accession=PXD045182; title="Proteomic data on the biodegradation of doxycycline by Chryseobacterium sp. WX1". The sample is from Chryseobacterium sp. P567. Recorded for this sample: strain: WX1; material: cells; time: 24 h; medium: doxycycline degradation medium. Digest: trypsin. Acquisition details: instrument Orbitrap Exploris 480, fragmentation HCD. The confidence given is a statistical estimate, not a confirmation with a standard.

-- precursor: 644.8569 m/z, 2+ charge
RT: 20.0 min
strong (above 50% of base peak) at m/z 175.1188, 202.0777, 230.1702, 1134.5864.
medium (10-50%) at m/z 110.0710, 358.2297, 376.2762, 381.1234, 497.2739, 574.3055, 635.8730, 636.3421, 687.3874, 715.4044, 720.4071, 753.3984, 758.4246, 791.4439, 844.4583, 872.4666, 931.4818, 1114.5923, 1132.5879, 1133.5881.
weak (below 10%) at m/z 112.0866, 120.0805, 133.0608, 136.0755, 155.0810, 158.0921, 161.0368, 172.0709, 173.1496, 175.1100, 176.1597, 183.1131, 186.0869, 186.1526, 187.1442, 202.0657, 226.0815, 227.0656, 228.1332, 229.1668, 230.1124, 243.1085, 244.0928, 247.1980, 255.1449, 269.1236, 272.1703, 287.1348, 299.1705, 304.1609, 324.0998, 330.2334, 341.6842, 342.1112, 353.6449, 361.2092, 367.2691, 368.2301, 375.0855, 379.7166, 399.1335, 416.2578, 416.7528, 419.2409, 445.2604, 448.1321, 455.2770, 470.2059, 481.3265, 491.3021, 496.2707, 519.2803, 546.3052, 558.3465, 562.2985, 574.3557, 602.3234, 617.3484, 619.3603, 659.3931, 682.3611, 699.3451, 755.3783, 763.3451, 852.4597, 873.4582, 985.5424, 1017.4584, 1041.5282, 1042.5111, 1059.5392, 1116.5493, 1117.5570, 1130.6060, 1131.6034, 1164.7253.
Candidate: (+229.16)-QSEIANIER [0.99]
Modifications: a TMT 6/10/11-plex tag on the N-terminus; Cleavages seen: 8 of 8; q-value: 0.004; Protein match: TonB-dependent receptor (EU348_07110, A0A411DKR3); Location: 123-131; Precursor neutral mass: 1287.699 Da; Order not shown by the fragments: none
Peak assignments:
* 112.0866 = immonium R-NH3
* 158.0921 = y1-NH3+
* 175.1188 = y1+
* 230.1702 = cleaved tag
* 287.1348 = y2-NH3+
* 299.1705 = internal IAN
* 304.1609 = y2+
* 330.2334 = a1+
* 358.2297 = b1+
* 445.2604 = b2+
* 546.3052 = a3+
* 574.3055 = b3+
* 602.3234 = y5+
* 636.3421 = prec-NH3++
* 659.3931 = a4+
* 687.3874 = b4+
* 715.4044 = y6+
* 758.4246 = b5+
* 844.4583 = y7+
* 872.4666 = b6+
* 931.4818 = y8+
* 985.5424 = b7+
* 1114.5923 = b8+